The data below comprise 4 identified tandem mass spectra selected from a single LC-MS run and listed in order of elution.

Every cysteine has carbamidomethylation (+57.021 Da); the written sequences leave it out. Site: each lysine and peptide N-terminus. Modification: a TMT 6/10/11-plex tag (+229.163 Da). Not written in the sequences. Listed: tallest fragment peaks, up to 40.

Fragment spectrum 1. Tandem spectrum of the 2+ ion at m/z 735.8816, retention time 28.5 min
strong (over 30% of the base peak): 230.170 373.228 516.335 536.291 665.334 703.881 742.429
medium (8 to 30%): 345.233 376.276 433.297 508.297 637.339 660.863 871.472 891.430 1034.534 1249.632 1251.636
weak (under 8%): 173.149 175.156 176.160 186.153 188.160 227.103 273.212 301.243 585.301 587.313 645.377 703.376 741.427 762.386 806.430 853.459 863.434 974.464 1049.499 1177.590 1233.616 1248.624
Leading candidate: E[+14.0157]YEPEM[+15.9949]GK, 0.90
What each peak is:
230.17  cleaved tag
345.23  a1
373.23  b1
376.28  y1
433.30  y2
508.30  a2
516.34  y3-CH4SO
536.29  b2
637.34  a3
645.38  y4-CH4SO
665.33  b3
703.88  p-CH4SO++
742.43  y5-CH4SO
762.39  b4
806.43  y5
863.43  a5
871.47  y6-CH4SO
891.43  b5
974.46  b6-CH4SO
1034.53  y7-CH4SO

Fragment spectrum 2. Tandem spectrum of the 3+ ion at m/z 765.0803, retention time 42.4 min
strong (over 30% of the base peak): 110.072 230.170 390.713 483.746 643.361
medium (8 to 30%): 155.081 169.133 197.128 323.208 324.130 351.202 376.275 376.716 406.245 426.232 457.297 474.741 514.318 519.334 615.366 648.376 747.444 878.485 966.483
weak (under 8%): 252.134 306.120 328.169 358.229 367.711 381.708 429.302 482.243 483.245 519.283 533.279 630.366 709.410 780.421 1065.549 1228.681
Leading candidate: AGVGEHADVPGPVMVEE[+14.0157]K, 0.90
What each peak is:
110.07  imm. H
155.08  internal-PG
169.13  internal-VP-CO
197.13  internal-VP
230.17  cleaved tag
252.13  internal-PGP
306.12  internal-GEH-H2O
324.13  internal-GEH
328.17  internal-PVM
351.20  internal-VPGP
358.23  b2
376.28  y1
381.71  b6-H2O++
390.71  b6++
426.23  b7++
429.30  a3
457.30  b3
474.74  b8-H2O++
482.24  internal-PGPVM
483.75  b8++
514.32  b4
519.33  y2
533.28  b9++
615.37  a5
630.37  y3-H2O
643.36  b5
648.38  y3
747.44  y4
780.42  b6
878.49  y5
966.48  b8
1065.55  b9
1228.68  y9

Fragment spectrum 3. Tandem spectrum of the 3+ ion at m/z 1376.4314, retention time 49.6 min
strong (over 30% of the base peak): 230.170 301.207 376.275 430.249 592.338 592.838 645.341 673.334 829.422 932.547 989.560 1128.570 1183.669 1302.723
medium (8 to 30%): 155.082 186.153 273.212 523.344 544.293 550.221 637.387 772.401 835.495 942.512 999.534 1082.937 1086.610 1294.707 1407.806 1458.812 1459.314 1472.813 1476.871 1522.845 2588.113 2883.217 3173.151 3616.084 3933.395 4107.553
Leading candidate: AENEVGIGEPSLPSRPVVAKDPIEPPGPPTNFK selected as M+1, 0.99
What each peak is:
155.08  internal-PG
230.17  cleaved tag
273.21  a1
301.21  b1
376.28  y1
430.25  b2
523.34  y2
544.29  b3
592.34  y9++
592.84  y9++ isotope
637.39  y3
645.34  a4
673.33  b4
772.40  b5
829.42  b6
835.50  y5
932.55  y6
942.51  b7
989.56  y7
999.53  b8
1086.61  y8
1128.57  b9
1183.67  y9
1294.71  y10-H2O
1302.72  b21++
1407.81  b23++
1522.85  y12

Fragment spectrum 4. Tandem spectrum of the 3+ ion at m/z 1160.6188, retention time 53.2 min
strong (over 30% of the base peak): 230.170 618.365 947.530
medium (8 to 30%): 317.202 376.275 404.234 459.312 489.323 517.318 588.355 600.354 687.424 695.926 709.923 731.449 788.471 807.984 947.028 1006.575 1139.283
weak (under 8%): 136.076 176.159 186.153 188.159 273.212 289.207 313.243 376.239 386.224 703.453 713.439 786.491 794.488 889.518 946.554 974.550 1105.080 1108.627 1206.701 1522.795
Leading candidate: SSITLGWSKPVYDGGSDVTGYVVEM[+15.9949]K selected as M+1, 0.99
What each peak is:
136.08  imm. Y
230.17  cleaved tag
289.21  a1
317.20  b1
376.24  a2
376.28  y1
386.22  b2-H2O
404.23  b2
459.31  y2-CH4SO
489.32  a3
517.32  b3
588.36  y3-CH4SO
600.35  b4-H2O
618.37  b4
687.42  y4-CH4SO
703.45  a5
709.92  b9++
713.44  b5-H2O
731.45  b5
786.49  y5-CH4SO
788.47  b6
807.98  b11++
889.52  b12++
946.55  a7
947.03  b13++
947.53  b13++ isotope
974.55  b7
1006.58  y7-CH4SO
1105.08  b17++
1522.80  y13-CH4SO

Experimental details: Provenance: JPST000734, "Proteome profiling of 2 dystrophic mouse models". Species: Mus musculus. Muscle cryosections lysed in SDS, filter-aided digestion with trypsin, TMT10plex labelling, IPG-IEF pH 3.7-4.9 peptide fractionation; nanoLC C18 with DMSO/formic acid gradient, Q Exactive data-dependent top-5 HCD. Sample conditions: strain: C57BL/6 background; material: tibialis anterior muscle; health: mixed: healthy and Duchenne muscular dystrophy models; multiplexed genotypes: wild type, mdx, mdx52 (3 mice each); fraction: IEF fraction 56. The peptides come from proteins digested with trypsin. Instrument used: Q Exactive. Fragmentation used: HCD.